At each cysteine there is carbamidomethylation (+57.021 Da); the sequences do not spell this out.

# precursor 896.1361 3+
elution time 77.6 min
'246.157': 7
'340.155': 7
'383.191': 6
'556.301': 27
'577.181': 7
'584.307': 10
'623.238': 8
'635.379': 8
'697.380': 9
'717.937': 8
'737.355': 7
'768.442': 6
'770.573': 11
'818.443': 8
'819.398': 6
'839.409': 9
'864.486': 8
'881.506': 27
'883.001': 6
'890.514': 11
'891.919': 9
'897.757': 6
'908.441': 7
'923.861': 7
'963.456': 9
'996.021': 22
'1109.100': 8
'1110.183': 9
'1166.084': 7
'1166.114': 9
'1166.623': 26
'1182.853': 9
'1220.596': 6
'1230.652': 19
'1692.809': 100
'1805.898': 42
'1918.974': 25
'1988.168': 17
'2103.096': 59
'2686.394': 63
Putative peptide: NLQDIIAILGMDELSEEDKLTVAR (0.90)
Mods: none; Chemical formula: C115H196N30O41S; Share of listed intensity explained: 55%; Bonds covered: 7 of 23; Taxon: Chlamydomonas reinhardtii; Neutral mass: 2685.386 Da; Order taken from the database: N1-Q3, D4-I5, G10-V22, A23-R24
Marked peaks:
246.157 → y2
1692.809 → y15
1805.898 → y16
1918.974 → y17
2103.096 → y19
1166.114 → y21++
584.307 → b5
697.380 → b6
881.506 → b8
864.486 → b8-NH3
2686.394 → precursor

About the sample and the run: This sample is of Chlamydomonas reinhardtii origin. Purified mitochondria lysed in DDM/Triton buffer; FLAG or Protein G (anti-TYKY) immunoprecipitation; eluates reduced, alkylated, trypsin digested; nanoElute 2 on Aurora C18 column, 70 min gradient, TIMS-TOF Pro 2, DDA. Protease: trypsin. Instrument | Q Exactive.